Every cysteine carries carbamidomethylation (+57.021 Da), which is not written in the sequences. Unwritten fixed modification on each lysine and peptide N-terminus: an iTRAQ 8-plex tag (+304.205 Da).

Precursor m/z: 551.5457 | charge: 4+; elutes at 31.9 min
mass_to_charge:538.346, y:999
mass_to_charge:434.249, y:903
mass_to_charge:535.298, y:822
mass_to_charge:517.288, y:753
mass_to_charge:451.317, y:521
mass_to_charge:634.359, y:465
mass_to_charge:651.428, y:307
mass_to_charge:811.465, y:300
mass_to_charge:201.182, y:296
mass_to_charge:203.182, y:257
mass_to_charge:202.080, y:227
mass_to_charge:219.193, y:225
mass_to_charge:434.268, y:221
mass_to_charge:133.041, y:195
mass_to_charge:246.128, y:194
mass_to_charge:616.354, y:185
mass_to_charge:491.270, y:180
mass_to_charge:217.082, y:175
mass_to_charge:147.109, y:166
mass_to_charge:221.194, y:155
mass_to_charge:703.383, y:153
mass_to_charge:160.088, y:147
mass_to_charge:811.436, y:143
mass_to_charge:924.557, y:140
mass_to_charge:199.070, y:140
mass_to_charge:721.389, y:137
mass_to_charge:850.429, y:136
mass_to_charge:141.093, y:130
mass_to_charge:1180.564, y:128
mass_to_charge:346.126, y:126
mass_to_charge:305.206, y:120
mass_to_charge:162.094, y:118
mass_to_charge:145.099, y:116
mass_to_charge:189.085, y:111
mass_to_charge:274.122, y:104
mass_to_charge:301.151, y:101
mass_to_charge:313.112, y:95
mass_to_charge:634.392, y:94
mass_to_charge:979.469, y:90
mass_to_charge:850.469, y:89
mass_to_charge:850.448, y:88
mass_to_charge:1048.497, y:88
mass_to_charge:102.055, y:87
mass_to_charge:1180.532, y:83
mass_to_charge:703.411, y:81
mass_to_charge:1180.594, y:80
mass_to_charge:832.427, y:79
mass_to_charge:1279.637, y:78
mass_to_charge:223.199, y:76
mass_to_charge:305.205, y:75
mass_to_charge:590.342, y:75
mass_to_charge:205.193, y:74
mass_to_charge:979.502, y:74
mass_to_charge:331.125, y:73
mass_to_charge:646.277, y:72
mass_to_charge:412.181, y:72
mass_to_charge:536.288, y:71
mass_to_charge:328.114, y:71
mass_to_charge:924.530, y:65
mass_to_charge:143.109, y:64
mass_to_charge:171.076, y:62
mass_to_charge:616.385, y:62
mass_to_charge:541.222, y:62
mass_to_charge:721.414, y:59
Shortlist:
1) ETVSEESNVLCLSK: high, 99%
Calculated mass: 2202.1663 Da | Precursor error: -5.7 ppm | Explained intensity: 64% | Cleavages seen: 12 of 13 | Protein match: Elongation factor 2 (Eef2, P58252) | Position in protein: 581-594 | Species: Mus musculus | Observed mass: 2202.154 Da
Marked peaks:
mass_to_charge:538.346, y:999, ann:y2
mass_to_charge:434.249, y:903, ann:b1
mass_to_charge:535.298, y:822, ann:b2
mass_to_charge:517.288, y:753, ann:b2-H2O
mass_to_charge:451.317, y:521, ann:y1
mass_to_charge:634.359, y:465, ann:b3
mass_to_charge:651.428, y:307, ann:y3
mass_to_charge:811.465, y:300, ann:y4
mass_to_charge:201.182, y:296, ann:unassigned
mass_to_charge:203.182, y:257, ann:unassigned
mass_to_charge:202.080, y:227, ann:SN internal
mass_to_charge:219.193, y:225, ann:unassigned
mass_to_charge:434.268, y:221, ann:unassigned
mass_to_charge:133.041, y:195, ann:unassigned
mass_to_charge:246.128, y:194, ann:LC-CO internal
mass_to_charge:616.354, y:185, ann:b3-H2O
mass_to_charge:491.270, y:180, ann:unassigned
mass_to_charge:217.082, y:175, ann:SE internal
mass_to_charge:147.109, y:166, ann:unassigned
mass_to_charge:221.194, y:155, ann:unassigned
mass_to_charge:703.383, y:153, ann:b4-H2O
mass_to_charge:160.088, y:147, ann:unassigned
mass_to_charge:811.436, y:143, ann:unassigned
mass_to_charge:924.557, y:140, ann:y5
mass_to_charge:199.070, y:140, ann:SE-H2O internal
mass_to_charge:721.389, y:137, ann:unassigned
mass_to_charge:850.429, y:136, ann:unassigned
mass_to_charge:141.093, y:130, ann:unassigned
mass_to_charge:1180.564, y:128, ann:b8
mass_to_charge:346.126, y:126, ann:SEE internal
mass_to_charge:305.206, y:120, ann:unassigned
mass_to_charge:162.094, y:118, ann:unassigned
mass_to_charge:145.099, y:116, ann:unassigned
mass_to_charge:189.085, y:111, ann:unassigned
mass_to_charge:274.122, y:104, ann:LC internal
mass_to_charge:301.151, y:101, ann:SNV internal
mass_to_charge:313.112, y:95, ann:ESN-H2O internal
mass_to_charge:634.392, y:94, ann:unassigned
mass_to_charge:979.469, y:90, ann:unassigned
mass_to_charge:850.469, y:89, ann:unassigned
mass_to_charge:850.448, y:88, ann:b5
mass_to_charge:1048.497, y:88, ann:b7-H2O
mass_to_charge:102.055, y:87, ann:imm E
mass_to_charge:1180.532, y:83, ann:unassigned
mass_to_charge:703.411, y:81, ann:unassigned
mass_to_charge:1180.594, y:80, ann:unassigned
mass_to_charge:832.427, y:79, ann:b5-H2O
mass_to_charge:1279.637, y:78, ann:b9
mass_to_charge:223.199, y:76, ann:unassigned
mass_to_charge:305.205, y:75, ann:unassigned
mass_to_charge:590.342, y:75, ann:unassigned
mass_to_charge:205.193, y:74, ann:unassigned
mass_to_charge:979.502, y:74, ann:b6
mass_to_charge:331.125, y:73, ann:ESN internal
mass_to_charge:646.277, y:72, ann:unassigned
mass_to_charge:412.181, y:72, ann:unassigned
mass_to_charge:536.288, y:71, ann:unassigned
mass_to_charge:328.114, y:71, ann:SEE-H2O internal
mass_to_charge:924.530, y:65, ann:unassigned
mass_to_charge:143.109, y:64, ann:unassigned
mass_to_charge:171.076, y:62, ann:unassigned
mass_to_charge:616.385, y:62, ann:unassigned
mass_to_charge:541.222, y:62, ann:unassigned
mass_to_charge:721.414, y:59, ann:b4

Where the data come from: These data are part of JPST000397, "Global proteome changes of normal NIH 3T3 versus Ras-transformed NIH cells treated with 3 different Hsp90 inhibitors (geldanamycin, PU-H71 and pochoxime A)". The sample was obtained from Mus musculus. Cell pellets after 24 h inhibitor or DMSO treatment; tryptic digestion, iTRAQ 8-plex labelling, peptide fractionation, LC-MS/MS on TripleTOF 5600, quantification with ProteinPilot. Conditions of this sample: material: cultured fibroblast cells; time: 24 h treatment; medium: DMEM with 10% fetal bovine serum; mixed in run: normal NIH-3T3 and Ras-transformed NIH-3T3 cells treated with vehicle (DMSO), geldanamycin, PU-H71 or pochoxime A. Digestion enzyme: trypsin. Measured on TripleTOF 5600.